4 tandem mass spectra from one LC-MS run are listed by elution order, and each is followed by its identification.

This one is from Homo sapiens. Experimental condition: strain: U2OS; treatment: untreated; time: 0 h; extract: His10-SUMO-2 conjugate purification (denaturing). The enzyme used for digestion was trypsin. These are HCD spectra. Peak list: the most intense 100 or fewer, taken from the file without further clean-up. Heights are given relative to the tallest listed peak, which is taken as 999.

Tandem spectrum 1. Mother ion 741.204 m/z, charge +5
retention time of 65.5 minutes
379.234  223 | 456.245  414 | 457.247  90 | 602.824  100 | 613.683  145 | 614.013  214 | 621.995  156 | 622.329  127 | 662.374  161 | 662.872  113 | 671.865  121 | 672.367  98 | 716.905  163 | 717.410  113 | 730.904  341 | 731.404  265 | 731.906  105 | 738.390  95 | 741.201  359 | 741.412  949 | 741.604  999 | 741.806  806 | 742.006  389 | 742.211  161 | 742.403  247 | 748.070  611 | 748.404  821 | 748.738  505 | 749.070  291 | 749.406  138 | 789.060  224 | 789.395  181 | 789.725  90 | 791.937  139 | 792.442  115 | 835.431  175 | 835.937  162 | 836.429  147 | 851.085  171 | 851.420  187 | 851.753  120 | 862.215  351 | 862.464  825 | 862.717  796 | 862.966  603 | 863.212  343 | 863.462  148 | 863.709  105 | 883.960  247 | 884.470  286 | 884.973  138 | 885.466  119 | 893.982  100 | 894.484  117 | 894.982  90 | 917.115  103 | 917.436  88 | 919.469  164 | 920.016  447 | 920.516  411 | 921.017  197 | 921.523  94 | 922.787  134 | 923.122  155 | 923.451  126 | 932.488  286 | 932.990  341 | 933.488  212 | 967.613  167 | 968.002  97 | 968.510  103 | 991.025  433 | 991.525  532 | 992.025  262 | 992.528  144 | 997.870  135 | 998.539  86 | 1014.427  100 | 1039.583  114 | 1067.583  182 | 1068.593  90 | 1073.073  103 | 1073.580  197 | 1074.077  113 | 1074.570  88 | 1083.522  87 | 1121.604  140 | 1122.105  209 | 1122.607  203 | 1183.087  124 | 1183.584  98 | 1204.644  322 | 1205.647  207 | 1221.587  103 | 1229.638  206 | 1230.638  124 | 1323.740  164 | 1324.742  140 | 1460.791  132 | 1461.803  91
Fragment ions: y4 at 456.245; y10 at 1229.638; y11^2 at 671.865; y14^2 at 835.431; y15^2 at 883.960; y16^2 at 932.488; y16^3 at 621.995; y17^2 at 968.002; y19^2 at 1073.073; y20^2 at 1121.604; y20^3 at 748.070; b13 at 1323.740; b13^2 at 662.374; b14 at 1460.791; b14^2 at 730.904; b18^2 at 920.016; b18^3 at 613.683; parent^5 at 741.201; internal-PPIA at 379.234; y4 iso1 at 457.247; b18^3 iso1 at 614.013; y16^3 iso1 at 622.329; b13^2 iso1 at 662.872; y11^2 iso1 at 672.367; b14^2 iso1 at 731.404; b14^2 iso2 at 731.906; y20^3 iso1 at 748.404; y20^3 iso2 at 748.738; y20^3 iso3 at 749.070; y14^2 iso1 at 835.937; y15^2 iso1 at 884.470; y15^2 iso2 at 884.973; b18^2 iso1 at 920.516; b18^2 iso2 at 921.017; b18^2 iso3 at 921.523; y16^2 iso1 at 932.990; y16^2 iso2 at 933.488; y17^2 iso1 at 968.510; y19^2 iso1 at 1073.580; y19^2 iso2 at 1074.077; y19^2 iso3 at 1074.570; y20^2 iso1 at 1122.105; y20^2 iso2 at 1122.607; y10 iso1 at 1230.638; b13 iso1 at 1324.742; b14 iso1 at 1461.803
Hits:
- AGKPVTRASLENVHPPIAPPPTEIPERFIMPPDK (high, 90%)
Cleavages seen: 10 of 33 | Residues the ladder does not order: A1-V13, P16-I17, P21-E23, P25-M30, P31-K34

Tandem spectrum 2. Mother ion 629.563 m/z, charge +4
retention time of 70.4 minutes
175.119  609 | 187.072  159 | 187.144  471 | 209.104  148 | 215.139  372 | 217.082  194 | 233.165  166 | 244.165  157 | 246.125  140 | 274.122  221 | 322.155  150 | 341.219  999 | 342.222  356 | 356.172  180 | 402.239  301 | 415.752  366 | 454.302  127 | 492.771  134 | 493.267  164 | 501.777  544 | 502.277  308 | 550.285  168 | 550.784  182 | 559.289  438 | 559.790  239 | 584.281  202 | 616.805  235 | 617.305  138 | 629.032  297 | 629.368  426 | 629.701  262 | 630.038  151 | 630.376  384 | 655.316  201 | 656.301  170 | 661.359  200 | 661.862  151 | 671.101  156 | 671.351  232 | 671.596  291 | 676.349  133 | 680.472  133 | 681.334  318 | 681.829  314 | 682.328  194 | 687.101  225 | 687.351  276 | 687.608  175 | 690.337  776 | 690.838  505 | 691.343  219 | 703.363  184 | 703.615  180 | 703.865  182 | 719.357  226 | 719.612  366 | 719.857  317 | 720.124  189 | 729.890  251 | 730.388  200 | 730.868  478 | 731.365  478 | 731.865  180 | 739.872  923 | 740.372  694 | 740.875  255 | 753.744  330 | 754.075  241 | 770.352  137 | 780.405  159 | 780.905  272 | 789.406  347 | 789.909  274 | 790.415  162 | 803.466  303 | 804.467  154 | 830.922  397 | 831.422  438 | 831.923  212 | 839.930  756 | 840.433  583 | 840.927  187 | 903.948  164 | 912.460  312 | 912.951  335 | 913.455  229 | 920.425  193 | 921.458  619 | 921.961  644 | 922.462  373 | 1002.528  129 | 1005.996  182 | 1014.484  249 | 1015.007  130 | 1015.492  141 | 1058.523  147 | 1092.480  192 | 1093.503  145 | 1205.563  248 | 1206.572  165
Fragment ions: y1 at 175.119; y6^2 at 415.752; y8^2 at 501.777; y9^2 at 559.289; y10^2 at 616.805; y11^2 at 690.337; y12^2 at 739.872; y13^2 at 789.406; y14^2 at 839.930; y15^2 at 921.458; b2 at 215.139; y8-18^2 at 492.771; y8-17^2 at 493.267; y9-18^2 at 550.285; y11-18^2 at 681.334; y12-18^2 at 730.868; y12-17^2 at 731.365; y13-18^2 at 780.405; y14-18^2 at 830.922; y15-18^2 at 912.460; y16-17^2 at 1005.996; b6-18 at 656.301; b8-18 at 920.425; a2 at 187.144; internal-DA at 187.072; internal-TD at 217.082; y8^2 iso1 at 502.277; y9-18^2 iso1 at 550.784; y9^2 iso1 at 559.790; y10^2 iso1 at 617.305; y11-18^2 iso1 at 681.829; y11-18^2 iso2 at 682.328; y11^2 iso1 at 690.838; y11^2 iso2 at 691.343; y12-17^2 iso1 at 731.865; y12^2 iso1 at 740.372; y12^2 iso2 at 740.875; y13-18^2 iso1 at 780.905; y13^2 iso1 at 789.909; y13^2 iso2 at 790.415; y14-18^2 iso1 at 831.422; y14-18^2 iso2 at 831.923; y14^2 iso1 at 840.433; y14^2 iso2 at 840.927; y15^2 iso1 at 921.961; y15^2 iso2 at 922.462
Hits:
- LTDASWYTVVFDDGDERTLRR (very high, 99%)
Cleavages seen: 11 of 20 | Residues the ladder does not order: L1-T2, D3-W6, G14-D15, E16-R20

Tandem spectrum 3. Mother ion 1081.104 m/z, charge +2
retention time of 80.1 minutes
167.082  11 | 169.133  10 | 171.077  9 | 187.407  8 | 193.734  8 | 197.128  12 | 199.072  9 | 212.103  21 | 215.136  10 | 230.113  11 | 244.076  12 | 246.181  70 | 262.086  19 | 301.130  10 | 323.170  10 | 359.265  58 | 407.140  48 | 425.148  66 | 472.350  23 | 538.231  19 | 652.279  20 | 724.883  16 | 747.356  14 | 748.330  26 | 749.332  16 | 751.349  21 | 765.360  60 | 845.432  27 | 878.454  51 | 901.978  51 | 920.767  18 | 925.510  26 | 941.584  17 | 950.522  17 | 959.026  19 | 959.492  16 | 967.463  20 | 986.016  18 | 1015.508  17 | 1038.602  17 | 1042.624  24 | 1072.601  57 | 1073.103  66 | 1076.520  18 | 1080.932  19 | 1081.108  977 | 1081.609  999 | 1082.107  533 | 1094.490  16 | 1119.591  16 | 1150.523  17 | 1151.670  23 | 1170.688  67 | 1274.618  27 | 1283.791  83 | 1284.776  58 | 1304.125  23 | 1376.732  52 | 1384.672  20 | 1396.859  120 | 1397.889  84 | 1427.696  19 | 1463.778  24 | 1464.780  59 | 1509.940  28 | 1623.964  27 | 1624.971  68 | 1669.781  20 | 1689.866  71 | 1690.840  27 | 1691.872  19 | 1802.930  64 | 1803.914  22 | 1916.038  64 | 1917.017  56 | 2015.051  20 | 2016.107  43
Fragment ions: y2 at 246.181; y3 at 359.265; y4 at 472.350; y8 at 941.584; y9 at 1042.624; y10 at 1170.688; y11 at 1283.791; y12 at 1396.859; y13 at 1509.940; y14 at 1623.964; b2 at 262.086; b3 at 425.148; b4 at 538.231; b5 at 652.279; b6 at 765.360; b7 at 878.454; b9 at 1119.591; b11 at 1376.732; b12 at 1463.778; b14 at 1689.866; b14^2 at 845.432; b15 at 1802.930; b15^2 at 901.978; b16 at 1916.038; b2-18 at 244.076; b3-18 at 407.140; b6-18 at 747.356; b6-17 at 748.330; parent-17^2 at 1072.601; parent^2 at 1081.108; internal-QT-18 at 212.103; internal-QT at 230.113; b6-17 iso1 at 749.332; parent-17^2 iso1 at 1073.103; parent^2 iso1 at 1081.609; parent^2 iso2 at 1082.107
Hits:
- C[+57.0215]TYLNILLQTRSPEILVK (very high, 99%)
Cleavages seen: 14 of 17 | Residues the ladder does not order: C1-T2, P13-E14, V17-K18

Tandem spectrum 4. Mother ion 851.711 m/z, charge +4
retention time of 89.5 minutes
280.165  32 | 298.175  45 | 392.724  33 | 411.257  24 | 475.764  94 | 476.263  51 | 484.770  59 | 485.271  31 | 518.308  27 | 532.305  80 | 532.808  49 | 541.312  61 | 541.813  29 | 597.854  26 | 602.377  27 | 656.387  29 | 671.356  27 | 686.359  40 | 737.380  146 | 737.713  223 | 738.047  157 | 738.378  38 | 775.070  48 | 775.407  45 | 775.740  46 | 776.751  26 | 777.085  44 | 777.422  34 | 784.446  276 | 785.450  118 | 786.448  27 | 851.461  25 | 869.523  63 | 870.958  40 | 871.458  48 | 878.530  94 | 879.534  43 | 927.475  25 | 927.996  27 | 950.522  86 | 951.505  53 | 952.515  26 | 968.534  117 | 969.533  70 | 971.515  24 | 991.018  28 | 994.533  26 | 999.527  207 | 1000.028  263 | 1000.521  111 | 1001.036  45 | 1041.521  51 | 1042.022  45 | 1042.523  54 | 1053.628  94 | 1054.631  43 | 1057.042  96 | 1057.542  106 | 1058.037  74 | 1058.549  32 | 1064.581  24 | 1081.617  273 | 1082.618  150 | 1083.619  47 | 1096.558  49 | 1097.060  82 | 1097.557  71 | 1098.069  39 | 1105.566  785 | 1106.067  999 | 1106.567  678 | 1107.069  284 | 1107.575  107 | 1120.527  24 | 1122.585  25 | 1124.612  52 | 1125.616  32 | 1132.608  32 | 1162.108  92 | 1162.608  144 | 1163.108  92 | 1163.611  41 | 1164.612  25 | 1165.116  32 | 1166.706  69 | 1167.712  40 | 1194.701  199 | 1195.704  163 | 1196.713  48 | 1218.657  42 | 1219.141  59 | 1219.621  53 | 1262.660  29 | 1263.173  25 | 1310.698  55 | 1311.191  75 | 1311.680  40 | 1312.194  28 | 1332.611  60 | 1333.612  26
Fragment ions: y4 at 602.377; y6 at 878.530; y8 at 1122.585; y13^2 at 870.958; y16^2 at 999.527; y17^2 at 1057.042; y18^2 at 1105.566; y18^3 at 737.380; y19^2 at 1162.108; y19^3 at 775.070; y20^2 at 1218.657; y22^2 at 1310.698; b5 at 656.387; b6 at 784.446; b6^2 at 392.724; b8 at 968.534; b8^2 at 484.770; b9 at 1081.617; b9^2 at 541.312; b10 at 1194.701; b10^2 at 597.854; y16-17^2 at 991.018; y18-18^2 at 1096.558; y18-17^2 at 1097.060; b8-18 at 950.522; b8-17 at 951.505; b8-18^2 at 475.764; b9-17 at 1064.581; b9-18^2 at 532.305; b20-18^2 at 1132.608; a9 at 1053.628; a10 at 1166.706; internal-PSI-18 at 280.165; internal-PSI at 298.175; internal-PSIL at 411.257; b8-18^2 iso1 at 476.263; b8^2 iso1 at 485.271; b9-18^2 iso1 at 532.808; b9^2 iso1 at 541.813; y18^3 iso1 at 737.713; y18^3 iso2 at 738.047; y18^3 iso3 at 738.378; y19^3 iso1 at 775.407; y19^3 iso2 at 775.740; b6 iso1 at 785.450; b6 iso2 at 786.448; y13^2 iso1 at 871.458; y6 iso1 at 879.534; b8-17 iso1 at 952.515; b8 iso1 at 969.533; y16^2 iso1 at 1000.028; a9 iso1 at 1054.631; y17^2 iso1 at 1057.542; y17^2 iso2 at 1058.037; b9 iso1 at 1082.618; b9 iso2 at 1083.619; y18-17^2 iso1 at 1097.557; y18^2 iso1 at 1106.067; y18^2 iso2 at 1106.567; y18^2 iso3 at 1107.069; y19^2 iso1 at 1162.608; y19^2 iso2 at 1163.108; y19^2 iso3 at 1163.611; a10 iso1 at 1167.712; b10 iso1 at 1195.704; b10 iso2 at 1196.713; y22^2 iso1 at 1311.191
Hits:
- ILRSWQPSILPDGSIFSRVEEDYLWRIK (very high, 99%)
Cleavages seen: 11 of 27 | Residues the ladder does not order: I1-W5, P7-S8, G13-I15, F16-E20, E21-D22, Y23-L24, W25-K28